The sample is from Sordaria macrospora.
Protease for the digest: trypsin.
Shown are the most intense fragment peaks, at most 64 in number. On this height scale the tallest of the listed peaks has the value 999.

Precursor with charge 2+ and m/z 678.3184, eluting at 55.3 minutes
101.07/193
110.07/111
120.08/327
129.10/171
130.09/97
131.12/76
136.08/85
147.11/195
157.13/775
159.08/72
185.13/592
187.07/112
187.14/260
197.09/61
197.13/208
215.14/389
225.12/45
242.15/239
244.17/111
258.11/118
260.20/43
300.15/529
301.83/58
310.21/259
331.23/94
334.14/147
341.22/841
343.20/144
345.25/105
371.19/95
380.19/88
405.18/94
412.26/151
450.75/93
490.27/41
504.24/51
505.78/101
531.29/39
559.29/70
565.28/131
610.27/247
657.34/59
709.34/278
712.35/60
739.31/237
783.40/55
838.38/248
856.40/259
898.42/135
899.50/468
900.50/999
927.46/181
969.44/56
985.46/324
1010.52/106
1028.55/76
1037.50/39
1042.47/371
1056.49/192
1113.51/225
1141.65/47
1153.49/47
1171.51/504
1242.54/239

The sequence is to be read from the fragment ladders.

Given a precursor m/z of 678.3184 and a charge of 2+, the neutral mass equals 1354.622 Da.

With water plus a proton (19.018) as the starting point, the y ladder from the C-terminus reads:
y1 147.11: +128.09 = K
y2 260.20: +113.09 = L/I
y3 331.23: +71.03 = A
y4 739.31: +408.08 = C(+305.07)
y5 838.38: +99.07 = V
y6 985.46: +147.08 = F
y7 1056.49: +71.03 = A
y8 1171.51: +115.02 = D
y9 1242.54: +71.03 = A
Remaining mass between the last y ion and MH+: 113.09 = L/I

Stepping through the b ions from the N-terminus, beginning from a proton (1.007):
b2 185.13: +184.12 = a gap that could be A + L/I
b3 300.15: +115.02 = D
b4 371.19: +71.04 = A

The peptide IADAFVC(gsh)ALK is the match, with a theoretical mass of 1354.626 Da. Telling L from I takes more than these masses.

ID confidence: 90%
Marked peaks: 120.08 -> immonium F, 129.10 -> y1-H2O, 130.09 -> y1-NH3, 147.11 -> y1, 157.13 -> a2, 185.13 -> b2, 258.11 -> internal ADA, 260.20 -> y2, 300.15 -> b3, 331.23 -> y3, 334.14 -> internal DAF, 343.20 -> a4, 371.19 -> b4, 405.18 -> internal ADAF, 739.31 -> y4, 838.38 -> y5, 985.46 -> y6, 1056.49 -> y7, 1153.49 -> y8-H2O, 1171.51 -> y8, 1242.54 -> y9